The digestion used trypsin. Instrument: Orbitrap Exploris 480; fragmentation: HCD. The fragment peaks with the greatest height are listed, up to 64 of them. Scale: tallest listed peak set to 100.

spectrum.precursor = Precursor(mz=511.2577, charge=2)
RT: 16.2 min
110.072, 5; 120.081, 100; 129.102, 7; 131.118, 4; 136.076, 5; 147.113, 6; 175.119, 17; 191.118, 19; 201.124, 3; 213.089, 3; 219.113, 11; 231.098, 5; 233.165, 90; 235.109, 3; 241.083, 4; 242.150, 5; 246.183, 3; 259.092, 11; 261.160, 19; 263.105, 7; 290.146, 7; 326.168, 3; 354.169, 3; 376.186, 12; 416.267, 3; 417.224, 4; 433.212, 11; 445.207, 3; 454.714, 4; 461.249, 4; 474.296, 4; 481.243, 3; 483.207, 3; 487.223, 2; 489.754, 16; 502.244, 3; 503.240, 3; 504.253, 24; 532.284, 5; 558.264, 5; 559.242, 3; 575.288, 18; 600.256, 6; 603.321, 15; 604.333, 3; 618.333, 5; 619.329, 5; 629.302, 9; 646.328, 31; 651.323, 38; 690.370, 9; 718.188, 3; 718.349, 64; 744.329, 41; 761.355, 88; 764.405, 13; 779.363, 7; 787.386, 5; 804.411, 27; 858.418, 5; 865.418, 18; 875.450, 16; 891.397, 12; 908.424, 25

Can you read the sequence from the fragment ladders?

The neutral mass calculated from the precursor m/z 511.2577 and charge 2+ is 1020.501 Da.

y ions: C-terminus first, starting mass water plus a proton (19.018):
y1 175.119: +156.101 = R
y2 290.146: +115.027 = D
y3 461.249: +171.103 = K(+43.01)
y4 575.288: +114.039 = N
y5 646.328: +71.040 = A
y6 761.355: +115.027 = D
y7 908.424: +147.069 = F
Subtracting the last y ion from MH+: 113.08 = L/I

Take a proton (1.007) as the start and read the b series from the N-terminus:
b2 261.160: +260.153 = a mass that would fit F + L/I
b3 376.186: +115.026 = D

The match is the peptide LFDANK[+43.0058]DR. Its calculated mass is 1020.499 Da. The ladders do not distinguish L from I.

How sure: probable, 90%
Marked peaks: 120.081: Imm-F, 175.119: y1, 233.165: a2, 235.109: internal-FD-CO, 261.160: b2, 263.105: internal-FD, 290.146: y2, 376.186: b3, 454.714: y7^2, 461.249: y3, 558.264: y4-NH3, 575.288: y4, 629.302: y5-NH3, 646.328: y5, 744.329: y6-NH3, 761.355: y6, 891.397: y7-NH3, 908.424: y7